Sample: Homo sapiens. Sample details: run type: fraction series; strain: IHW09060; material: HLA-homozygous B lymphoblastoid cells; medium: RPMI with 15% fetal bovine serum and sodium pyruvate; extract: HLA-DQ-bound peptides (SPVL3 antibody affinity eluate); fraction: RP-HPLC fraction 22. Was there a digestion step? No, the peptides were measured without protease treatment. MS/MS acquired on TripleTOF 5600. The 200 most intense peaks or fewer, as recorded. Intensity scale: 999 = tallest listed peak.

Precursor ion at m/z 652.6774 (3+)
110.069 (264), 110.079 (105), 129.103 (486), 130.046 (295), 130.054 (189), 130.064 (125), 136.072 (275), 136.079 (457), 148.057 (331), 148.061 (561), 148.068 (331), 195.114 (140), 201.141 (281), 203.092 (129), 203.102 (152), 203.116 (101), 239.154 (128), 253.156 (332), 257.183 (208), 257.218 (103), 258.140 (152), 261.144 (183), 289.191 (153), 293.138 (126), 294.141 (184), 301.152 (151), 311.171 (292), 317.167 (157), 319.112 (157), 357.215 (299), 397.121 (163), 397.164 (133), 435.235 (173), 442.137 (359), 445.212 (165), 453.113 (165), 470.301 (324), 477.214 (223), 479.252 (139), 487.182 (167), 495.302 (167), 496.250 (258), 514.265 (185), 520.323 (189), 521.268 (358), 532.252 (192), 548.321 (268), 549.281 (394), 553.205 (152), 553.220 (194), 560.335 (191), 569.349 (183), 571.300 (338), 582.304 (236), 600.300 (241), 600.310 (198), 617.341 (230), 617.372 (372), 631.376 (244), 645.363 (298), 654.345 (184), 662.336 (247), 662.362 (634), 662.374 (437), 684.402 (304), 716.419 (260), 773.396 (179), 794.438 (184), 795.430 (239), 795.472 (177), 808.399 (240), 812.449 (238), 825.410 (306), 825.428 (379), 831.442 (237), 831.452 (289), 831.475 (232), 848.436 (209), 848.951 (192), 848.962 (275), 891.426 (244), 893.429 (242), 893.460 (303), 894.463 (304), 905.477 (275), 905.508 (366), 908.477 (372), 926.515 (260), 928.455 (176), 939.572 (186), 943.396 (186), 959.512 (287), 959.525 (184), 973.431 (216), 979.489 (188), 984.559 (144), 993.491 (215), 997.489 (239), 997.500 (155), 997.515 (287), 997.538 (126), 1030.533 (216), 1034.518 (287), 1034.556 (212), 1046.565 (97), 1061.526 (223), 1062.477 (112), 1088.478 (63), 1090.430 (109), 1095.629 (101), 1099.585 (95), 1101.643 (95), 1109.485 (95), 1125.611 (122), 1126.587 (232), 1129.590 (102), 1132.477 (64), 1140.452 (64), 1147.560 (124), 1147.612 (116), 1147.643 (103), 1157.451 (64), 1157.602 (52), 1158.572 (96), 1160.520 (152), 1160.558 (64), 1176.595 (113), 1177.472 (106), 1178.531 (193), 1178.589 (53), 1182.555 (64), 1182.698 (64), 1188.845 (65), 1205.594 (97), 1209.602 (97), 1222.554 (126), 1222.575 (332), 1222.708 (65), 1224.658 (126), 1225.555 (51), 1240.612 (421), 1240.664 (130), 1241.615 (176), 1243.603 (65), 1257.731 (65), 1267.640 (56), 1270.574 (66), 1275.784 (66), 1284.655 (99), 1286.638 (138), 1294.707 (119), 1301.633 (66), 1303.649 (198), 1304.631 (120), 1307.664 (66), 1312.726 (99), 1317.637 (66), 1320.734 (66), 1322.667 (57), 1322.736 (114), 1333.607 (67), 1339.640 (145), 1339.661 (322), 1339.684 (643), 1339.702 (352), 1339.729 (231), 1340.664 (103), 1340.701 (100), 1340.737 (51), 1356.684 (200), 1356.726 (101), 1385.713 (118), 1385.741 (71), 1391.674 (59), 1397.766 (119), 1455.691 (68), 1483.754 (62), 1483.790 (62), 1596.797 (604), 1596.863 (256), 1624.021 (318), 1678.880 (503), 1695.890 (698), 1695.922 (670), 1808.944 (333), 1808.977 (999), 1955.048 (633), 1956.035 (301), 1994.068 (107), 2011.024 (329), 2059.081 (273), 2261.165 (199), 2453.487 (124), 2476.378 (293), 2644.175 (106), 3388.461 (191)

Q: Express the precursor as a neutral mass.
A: Using (m/z − 1.00728) × 3, the mass is 1955.010 Da.

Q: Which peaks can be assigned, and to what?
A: y1 at 148.061; y2 at 261.144; y5 at 617.341; y6 at 716.419; y7 at 831.442; y8 at 959.512; y9 at 1030.533; y15³⁺ at 582.304; b3 at 311.171; b5 at 549.281; b6 at 662.362; b7 at 825.428; b9 at 997.515; b11 at 1240.612; b12 at 1339.661; b14 at 1596.797; b15 at 1695.890; b15²⁺ at 848.436; b16 at 1808.944; y1-H2O at 130.046; y5-NH3 at 600.310; b3-NH3 at 294.141; b5-NH3 at 532.252; b7-NH3 at 808.399; b8-H2O at 908.477; b9-H2O at 979.489; b11-H2O at 1222.575; b12-NH3 at 1322.667; b15-NH3 at 1678.880; int TAQ at 301.152; int VKE at 357.215; int PVTH at 435.235; int KEVI at 470.301; int PVTHI at 548.321; imm(H) at 110.069; b15²⁺ 13C at 848.951; b11 13C at 1241.615

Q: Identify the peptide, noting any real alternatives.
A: NPVTHIYTAQDVKEVIE
Match probability: 0.99